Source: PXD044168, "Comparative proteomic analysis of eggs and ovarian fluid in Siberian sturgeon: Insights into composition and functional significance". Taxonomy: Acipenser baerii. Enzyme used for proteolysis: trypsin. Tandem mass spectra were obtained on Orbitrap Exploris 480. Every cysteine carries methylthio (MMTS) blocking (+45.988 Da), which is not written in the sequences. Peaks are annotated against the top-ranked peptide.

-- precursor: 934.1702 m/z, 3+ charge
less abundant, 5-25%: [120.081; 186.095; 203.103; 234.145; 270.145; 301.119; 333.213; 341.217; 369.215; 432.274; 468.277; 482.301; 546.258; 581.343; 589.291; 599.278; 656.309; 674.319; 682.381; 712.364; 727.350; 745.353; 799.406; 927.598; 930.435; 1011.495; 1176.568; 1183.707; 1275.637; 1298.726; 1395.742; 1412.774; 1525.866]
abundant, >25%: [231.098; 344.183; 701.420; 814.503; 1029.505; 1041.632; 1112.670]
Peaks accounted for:
120.081: F immonium
203.103: a2
231.098: b2
234.145: y2
270.145: internal PTA
333.213: y3
341.217: internal NIL
344.183: b3
369.215: internal PTAV
546.258: b5
656.309: b7-H2O
674.319: b7
701.420: y7
727.350: b8-H2O
745.353: b8
814.503: y8
927.598: y9
930.435: b10
1011.495: b11-H2O
1029.505: b11
1041.632: y10
1112.670: y11
1176.568: b12
1183.707: y12
1275.637: b13
1298.726: y13
1395.742: y14-NH3
1412.774: y14
1525.866: y15
Sequence: TELMAGAAANVFVINDAANILPTAVVSK
Match confidence: 99%
Monoisotopic mass: 2799.4841 Da
Mass error: +1.7 ppm
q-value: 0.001
Neutral mass: 2799.489 Da
Residues whose order the peaks leave open: T1-E2, M4-A5, G6-A7, A9-N10, P22-V25, S27-K28